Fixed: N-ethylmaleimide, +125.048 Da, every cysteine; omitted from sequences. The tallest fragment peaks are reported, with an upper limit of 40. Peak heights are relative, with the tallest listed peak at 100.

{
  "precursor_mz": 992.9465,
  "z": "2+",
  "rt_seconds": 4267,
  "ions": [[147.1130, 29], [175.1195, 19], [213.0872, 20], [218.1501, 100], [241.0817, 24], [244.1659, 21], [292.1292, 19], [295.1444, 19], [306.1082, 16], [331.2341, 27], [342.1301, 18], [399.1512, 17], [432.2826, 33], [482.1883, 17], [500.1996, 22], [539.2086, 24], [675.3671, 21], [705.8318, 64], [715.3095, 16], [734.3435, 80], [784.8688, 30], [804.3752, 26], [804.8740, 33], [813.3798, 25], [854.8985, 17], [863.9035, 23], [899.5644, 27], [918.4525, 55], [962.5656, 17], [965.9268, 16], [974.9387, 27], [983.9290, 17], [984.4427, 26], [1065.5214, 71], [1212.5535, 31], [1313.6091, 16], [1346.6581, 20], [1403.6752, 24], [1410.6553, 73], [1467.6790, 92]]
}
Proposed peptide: (+42.01)-ESTGTGPTM(+15.99)FNENETIAK - likely
Measured neutral mass: 1983.878 Da
Annotation: y(1) (147.1130), y(2) (218.1501), b(2)-H2O (241.0817), y(3) (331.2341), b(3)-H2O (342.1301), b(4)-H2O (399.1512), y(4) (432.2826), b(5)-H2O (500.1996), y(6) (675.3671), y(12)²⁺ (705.8318), y(13)²⁺ (734.3435), y(14)²⁺ (784.8688), y(15)-H2O²⁺ (804.3752), y(15)-H2O²⁺ 13C (804.8740), y(15)²⁺ (813.3798), y(16)-H2O²⁺ (854.8985), y(16)²⁺ (863.9035), y(8) (918.4525), y(9) (1065.5214), y(10) (1212.5535), y(11) (1313.6091), y(12)-CH4SO (1346.6581), y(13)-CH4SO (1403.6752), y(12) (1410.6553), y(13) (1467.6790)

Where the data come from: The biological source of the sample is Drosophila melanogaster. Conditions of this sample: strain: S2R+; material: cells; silac mix: Hakai knockdown (heavy) vs lacZ control knockdown (light), forward. Protease used: trypsin. Acquisition details: instrument Q Exactive Plus, fragmentation HCD.